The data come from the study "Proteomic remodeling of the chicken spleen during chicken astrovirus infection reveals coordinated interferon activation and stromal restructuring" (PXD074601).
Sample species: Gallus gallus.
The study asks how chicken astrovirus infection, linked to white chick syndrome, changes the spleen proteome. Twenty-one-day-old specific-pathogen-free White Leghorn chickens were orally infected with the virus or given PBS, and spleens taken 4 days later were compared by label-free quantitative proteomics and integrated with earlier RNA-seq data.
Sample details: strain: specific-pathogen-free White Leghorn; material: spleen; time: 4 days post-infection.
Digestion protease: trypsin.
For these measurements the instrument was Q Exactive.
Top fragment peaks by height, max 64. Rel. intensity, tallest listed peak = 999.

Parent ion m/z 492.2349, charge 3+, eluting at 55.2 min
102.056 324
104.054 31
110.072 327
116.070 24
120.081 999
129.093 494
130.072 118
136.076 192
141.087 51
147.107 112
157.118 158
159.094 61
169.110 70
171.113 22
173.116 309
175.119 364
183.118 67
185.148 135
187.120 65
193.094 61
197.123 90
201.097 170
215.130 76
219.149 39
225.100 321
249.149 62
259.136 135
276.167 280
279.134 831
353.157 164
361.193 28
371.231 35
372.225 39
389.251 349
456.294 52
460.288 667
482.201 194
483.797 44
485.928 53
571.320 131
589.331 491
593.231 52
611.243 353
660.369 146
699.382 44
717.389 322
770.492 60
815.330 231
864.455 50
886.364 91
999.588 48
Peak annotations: {"102.056": "immonium E", "110.072": "immonium H", "120.081": "immonium F", "130.072": "y2-NH3(2+)", "175.119": "y1", "225.100": "b2", "276.167": "y2", "353.157": "b3", "372.225": "y3-NH3", "389.251": "y3", "460.288": "y4", "482.201": "b4", "571.320": "y5-H2O", "589.331": "y5", "593.231": "b5-H2O", "611.243": "b5", "660.369": "y6", "699.382": "y7-H2O", "717.389": "y7", "815.330": "b7", "864.455": "y8", "886.364": "b8"}
Best hit: SHQEEFGAEALTR (99%)
Error: -1.3 ppm | Matched intensity: 63% | Bond coverage: 11 of 12 | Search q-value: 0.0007 | From protein: Hemoglobin subunit alpha-D (HBAD, P02001) | Organism: Gallus gallus | Cleavage: one end was not made by the enzyme | Order not fixed by the main ion series: S1-H2